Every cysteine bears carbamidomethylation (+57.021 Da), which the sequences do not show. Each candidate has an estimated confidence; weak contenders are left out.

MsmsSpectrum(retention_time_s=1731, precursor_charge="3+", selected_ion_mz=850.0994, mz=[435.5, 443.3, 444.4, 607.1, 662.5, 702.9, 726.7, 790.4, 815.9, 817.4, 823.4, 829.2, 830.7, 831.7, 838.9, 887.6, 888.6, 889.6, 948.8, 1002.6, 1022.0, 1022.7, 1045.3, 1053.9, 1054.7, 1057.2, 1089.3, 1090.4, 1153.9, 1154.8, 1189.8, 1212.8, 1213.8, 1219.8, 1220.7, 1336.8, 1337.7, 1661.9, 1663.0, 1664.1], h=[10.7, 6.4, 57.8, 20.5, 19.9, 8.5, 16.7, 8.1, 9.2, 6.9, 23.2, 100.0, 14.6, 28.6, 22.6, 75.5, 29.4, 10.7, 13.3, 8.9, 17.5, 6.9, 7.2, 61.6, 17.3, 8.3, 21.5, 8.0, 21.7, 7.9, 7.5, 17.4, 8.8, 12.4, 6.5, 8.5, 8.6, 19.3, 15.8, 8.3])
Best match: NQEAPIHVSNVM[+15.9949]PLDPKTGEVTR
Reliability: 0.99
Mods: oxidation on M12
Precursor mass error: +0.5 ppm
Intensity explained: 64%
Bond coverage: 10 of 22
Specificity: one end was not made by the enzyme
Residues whose order the peaks leave open: N1-Q2, P5-I6, H7-V8, S9-V11, P13-L14, P16-K17, T18-R23
Annotated peaks:
* 443.3 = b4
* 444.4 = y8^2
* 607.1 = y11^2
* 662.5 = y6
* 702.9 = y19^3
* 726.7 = y20^3
* 790.4 = b7 or y7
* 830.7 = y15^2
* 831.7 = b15^2
* 887.6 = y8
* 888.6 = y8 M+1
* 948.8 = y17^2
* 1002.6 = y9
* 1053.9 = y19^2
* 1089.3 = y20^2
* 1153.9 = y21^2
* 1189.8 = b11
* 1212.8 = y11
* 1213.8 = y11 M+1
* 1336.8 = b12
* 1337.7 = b12 M+1
* 1661.9 = b15
* 1663.0 = b15 M+1

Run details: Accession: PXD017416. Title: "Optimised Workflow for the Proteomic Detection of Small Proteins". Species: Bacillus subtilis subsp. subtilis str. 168. Experimental condition: strain: 168 trp+; material: cells (intracellular proteins); extract: Arg-C digest; method: LTQ Orbitrap Elite, CID. Dissociation method: CID. Fragment masses are of low resolution, good to about 0.5 m/z.